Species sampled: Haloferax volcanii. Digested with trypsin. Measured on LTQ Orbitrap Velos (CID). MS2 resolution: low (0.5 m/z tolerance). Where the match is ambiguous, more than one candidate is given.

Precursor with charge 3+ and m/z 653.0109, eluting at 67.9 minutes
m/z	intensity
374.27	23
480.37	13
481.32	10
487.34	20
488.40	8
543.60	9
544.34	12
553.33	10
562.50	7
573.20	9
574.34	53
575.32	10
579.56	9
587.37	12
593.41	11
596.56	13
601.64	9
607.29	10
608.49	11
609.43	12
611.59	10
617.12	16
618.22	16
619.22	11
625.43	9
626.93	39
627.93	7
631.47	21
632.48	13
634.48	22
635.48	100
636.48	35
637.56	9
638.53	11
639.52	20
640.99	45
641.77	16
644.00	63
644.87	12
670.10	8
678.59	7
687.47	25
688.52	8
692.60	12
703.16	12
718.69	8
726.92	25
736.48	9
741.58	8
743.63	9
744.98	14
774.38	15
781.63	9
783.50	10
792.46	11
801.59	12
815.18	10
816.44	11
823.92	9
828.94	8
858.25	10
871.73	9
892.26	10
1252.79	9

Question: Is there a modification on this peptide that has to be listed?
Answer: No reportable modification.

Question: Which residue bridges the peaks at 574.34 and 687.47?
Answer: Here the gap is 113.13, a match for leucine or isoleucine (L/I) with its residue mass of 113.08.

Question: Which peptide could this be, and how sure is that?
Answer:
* ELGKLEELDNELSLAQR [firm, 99%]

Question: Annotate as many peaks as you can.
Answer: [(374.27, "y3 +AQR"), (487.34, "y4 +L"), (574.34, "y5 +S"), (687.47, "y6 +L"), (816.44, "y7 +E"), (644.00, "y11 2+"), (858.25, "y15 2+"), (692.60, "b12 2+"), (792.46, "b14 2+ +SL"), (892.26, "b16 2+ +AQ"), (562.50, "b10-H2O 2+"), (626.93, "b11-H2O 2+"), (635.48, "y11-H2O 2+ or b11 2+"), (488.40, "y4 13C"), (575.32, "y5 13C"), (688.52, "y6 13C")]

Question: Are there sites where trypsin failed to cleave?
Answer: Yes, 1; the enzyme did not cut after K4.

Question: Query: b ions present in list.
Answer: b12, b14 and b16.